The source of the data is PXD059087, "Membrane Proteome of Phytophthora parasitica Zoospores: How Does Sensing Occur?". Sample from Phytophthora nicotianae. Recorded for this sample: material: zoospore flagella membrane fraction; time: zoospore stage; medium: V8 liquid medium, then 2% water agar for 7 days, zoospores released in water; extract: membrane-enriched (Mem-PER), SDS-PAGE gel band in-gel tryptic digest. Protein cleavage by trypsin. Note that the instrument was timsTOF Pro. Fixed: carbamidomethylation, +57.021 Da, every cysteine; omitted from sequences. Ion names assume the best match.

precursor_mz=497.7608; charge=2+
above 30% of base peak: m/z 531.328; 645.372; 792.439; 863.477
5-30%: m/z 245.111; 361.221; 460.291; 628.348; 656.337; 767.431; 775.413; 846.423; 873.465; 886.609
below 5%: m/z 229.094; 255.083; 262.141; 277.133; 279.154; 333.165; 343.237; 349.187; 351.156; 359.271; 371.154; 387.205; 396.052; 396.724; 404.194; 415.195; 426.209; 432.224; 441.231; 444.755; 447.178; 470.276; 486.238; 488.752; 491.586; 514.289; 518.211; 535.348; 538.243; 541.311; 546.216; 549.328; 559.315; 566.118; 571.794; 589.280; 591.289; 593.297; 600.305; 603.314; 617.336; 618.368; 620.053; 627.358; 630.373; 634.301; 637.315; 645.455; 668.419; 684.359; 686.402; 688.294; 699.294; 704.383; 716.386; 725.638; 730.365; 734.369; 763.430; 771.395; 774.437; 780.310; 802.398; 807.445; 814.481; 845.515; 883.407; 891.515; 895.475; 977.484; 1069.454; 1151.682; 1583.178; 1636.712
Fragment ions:
- y3 +VSR, 361.221
- y4 +V, 460.291
- y5 +A, 531.328
- y6 +N, 645.372
- y7 +F, 792.439
- y7(2+), 396.724
- y8 +A, 863.477
- b6, 634.301
- y6-H2O, 627.358
- y6-NH3, 628.348
- y7-H2O, 774.437
- y7-NH3, 775.413
- b5-NH3, 518.211
- b8-H2O, 802.398
- AFNA internal, 404.194
- FNAV internal, 432.224
Interpretation: MAFNAVVSR
How sure: firm
Modified residues: none
Elemental formula: C43H71N13O12S
Calculated monoisotopic mass: 993.5066 Da
Cleavages seen: 6 of 8
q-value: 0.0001
Measured neutral mass: 993.507 Da